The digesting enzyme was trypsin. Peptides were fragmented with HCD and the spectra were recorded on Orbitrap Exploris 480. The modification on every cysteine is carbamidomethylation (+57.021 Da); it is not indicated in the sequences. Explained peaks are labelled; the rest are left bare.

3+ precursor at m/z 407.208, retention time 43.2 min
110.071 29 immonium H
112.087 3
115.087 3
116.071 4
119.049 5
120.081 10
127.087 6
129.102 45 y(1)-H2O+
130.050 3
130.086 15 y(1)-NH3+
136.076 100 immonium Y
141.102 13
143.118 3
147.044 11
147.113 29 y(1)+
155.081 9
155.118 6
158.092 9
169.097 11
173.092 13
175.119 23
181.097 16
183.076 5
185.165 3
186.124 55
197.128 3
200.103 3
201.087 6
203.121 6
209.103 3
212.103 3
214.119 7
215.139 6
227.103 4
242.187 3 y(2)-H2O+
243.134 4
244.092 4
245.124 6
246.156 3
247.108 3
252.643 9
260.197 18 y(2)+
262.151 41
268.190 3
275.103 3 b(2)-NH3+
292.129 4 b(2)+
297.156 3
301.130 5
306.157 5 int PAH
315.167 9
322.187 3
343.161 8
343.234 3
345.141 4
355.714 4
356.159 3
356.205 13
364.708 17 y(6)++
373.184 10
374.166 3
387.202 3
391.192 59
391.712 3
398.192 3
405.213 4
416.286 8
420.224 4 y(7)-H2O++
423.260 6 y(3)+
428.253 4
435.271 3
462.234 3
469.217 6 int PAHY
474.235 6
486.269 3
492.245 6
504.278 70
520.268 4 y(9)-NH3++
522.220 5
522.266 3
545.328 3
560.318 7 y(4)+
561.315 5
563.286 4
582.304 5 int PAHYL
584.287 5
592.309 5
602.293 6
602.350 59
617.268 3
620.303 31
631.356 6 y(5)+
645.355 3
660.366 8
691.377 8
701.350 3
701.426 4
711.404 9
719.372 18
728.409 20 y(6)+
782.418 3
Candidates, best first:
#1 YQAEPAHYLK: secure
Backbone bonds with an ion: 7 of 9
Cleavage: one end was not made by the enzyme
Residues the ladder does not order: Y1-Q2, A3-E4